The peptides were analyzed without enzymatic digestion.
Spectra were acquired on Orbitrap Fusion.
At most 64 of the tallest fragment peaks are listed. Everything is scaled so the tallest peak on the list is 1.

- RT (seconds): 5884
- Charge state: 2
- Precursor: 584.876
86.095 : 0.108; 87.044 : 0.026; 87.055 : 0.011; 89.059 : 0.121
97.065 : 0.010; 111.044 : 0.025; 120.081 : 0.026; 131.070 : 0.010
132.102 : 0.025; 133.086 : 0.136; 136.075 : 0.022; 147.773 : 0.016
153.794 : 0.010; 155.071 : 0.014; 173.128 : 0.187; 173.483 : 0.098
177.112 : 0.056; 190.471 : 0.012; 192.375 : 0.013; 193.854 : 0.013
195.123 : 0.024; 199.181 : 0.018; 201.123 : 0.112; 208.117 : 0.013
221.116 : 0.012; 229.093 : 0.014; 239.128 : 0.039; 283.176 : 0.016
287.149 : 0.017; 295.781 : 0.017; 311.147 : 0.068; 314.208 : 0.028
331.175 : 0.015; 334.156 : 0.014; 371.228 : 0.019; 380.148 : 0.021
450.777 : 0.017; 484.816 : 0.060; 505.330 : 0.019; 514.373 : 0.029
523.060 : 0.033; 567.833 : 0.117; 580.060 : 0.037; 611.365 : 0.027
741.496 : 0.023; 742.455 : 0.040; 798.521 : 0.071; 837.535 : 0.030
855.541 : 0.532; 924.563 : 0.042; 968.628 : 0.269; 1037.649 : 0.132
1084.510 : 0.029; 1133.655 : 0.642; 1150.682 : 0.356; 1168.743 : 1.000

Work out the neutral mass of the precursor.
Multiplying (m/z − 1.00728) by 2 gives a neutral mass of 1167.737 Da.

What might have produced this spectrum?
1. SLLGGNIRLLL - secure

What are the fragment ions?
132.102: y1, 514.373: y4, 741.496: y6, 798.521: y7, 855.541: y8, 968.628: y9, 484.816: y9^2+, 201.123: b2, 314.208: b3, 371.228: b4, 924.563: b9, 1037.649: b10, 173.128: a2, 1168.743: p, 229.093: internal GGN, 86.095: imm(L/I), 87.055: imm(N)